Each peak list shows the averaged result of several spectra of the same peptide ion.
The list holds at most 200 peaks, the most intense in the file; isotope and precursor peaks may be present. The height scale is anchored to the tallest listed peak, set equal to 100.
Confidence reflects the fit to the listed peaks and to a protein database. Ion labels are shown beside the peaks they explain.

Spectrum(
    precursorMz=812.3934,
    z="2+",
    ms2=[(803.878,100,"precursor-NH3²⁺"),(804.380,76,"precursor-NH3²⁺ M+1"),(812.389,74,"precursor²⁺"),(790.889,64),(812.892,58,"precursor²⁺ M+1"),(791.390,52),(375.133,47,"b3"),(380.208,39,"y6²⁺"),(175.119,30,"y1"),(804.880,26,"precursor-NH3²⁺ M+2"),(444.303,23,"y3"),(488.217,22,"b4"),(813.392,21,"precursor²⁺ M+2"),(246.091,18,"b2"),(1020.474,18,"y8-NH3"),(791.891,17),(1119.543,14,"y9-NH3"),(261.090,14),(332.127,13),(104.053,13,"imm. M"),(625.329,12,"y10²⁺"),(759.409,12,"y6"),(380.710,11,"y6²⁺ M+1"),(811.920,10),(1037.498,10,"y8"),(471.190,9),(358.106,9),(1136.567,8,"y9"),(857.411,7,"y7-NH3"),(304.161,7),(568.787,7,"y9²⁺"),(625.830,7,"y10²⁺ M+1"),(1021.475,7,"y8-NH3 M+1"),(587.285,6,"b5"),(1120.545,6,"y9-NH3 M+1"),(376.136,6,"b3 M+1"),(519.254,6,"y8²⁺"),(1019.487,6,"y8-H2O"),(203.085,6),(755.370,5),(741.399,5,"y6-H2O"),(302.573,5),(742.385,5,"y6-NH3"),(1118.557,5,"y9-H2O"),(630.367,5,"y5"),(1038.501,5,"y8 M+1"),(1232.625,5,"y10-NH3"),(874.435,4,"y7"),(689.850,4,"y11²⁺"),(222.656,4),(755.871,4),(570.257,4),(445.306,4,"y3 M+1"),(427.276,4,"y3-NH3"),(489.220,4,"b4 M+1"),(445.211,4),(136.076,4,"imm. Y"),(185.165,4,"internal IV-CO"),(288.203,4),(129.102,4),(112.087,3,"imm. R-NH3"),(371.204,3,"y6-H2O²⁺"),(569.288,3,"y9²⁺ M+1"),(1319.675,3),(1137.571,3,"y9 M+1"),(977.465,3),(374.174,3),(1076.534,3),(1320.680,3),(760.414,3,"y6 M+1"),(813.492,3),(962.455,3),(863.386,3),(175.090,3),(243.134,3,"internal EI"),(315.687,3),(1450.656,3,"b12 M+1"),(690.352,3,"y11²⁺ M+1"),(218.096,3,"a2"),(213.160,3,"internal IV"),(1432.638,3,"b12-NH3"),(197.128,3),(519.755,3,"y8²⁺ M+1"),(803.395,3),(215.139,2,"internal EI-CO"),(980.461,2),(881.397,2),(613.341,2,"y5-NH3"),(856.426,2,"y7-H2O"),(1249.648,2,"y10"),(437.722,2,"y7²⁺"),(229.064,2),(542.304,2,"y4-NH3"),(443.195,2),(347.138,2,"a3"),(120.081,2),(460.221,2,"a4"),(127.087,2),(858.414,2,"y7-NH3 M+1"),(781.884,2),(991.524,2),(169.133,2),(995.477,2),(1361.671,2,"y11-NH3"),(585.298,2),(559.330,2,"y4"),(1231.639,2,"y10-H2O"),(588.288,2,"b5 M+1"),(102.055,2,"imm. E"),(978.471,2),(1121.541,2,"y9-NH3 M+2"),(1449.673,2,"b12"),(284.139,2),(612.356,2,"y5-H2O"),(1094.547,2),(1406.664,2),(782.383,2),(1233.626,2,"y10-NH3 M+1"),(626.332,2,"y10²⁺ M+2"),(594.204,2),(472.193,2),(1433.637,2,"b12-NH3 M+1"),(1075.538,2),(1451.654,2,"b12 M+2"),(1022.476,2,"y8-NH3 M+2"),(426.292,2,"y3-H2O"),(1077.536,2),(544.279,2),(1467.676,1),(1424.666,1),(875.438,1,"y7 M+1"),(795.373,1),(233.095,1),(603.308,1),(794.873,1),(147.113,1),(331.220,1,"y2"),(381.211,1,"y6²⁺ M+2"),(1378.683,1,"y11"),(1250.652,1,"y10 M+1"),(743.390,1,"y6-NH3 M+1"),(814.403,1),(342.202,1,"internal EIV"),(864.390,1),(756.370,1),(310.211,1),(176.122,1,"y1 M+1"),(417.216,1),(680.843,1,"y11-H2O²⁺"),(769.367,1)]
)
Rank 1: AM(+43.01)EIVYDEADLRR
Confidence in the match: 99%
Formula: C68H110N20O24S
Intensity explained: 72%
From protein: Carbamoyl phosphate synthase large chain (carB, P00968)
Protein positions: 724-736
Taxon: Escherichia coli

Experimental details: organism=Escherichia coli. Acquired with HCD fragmentation.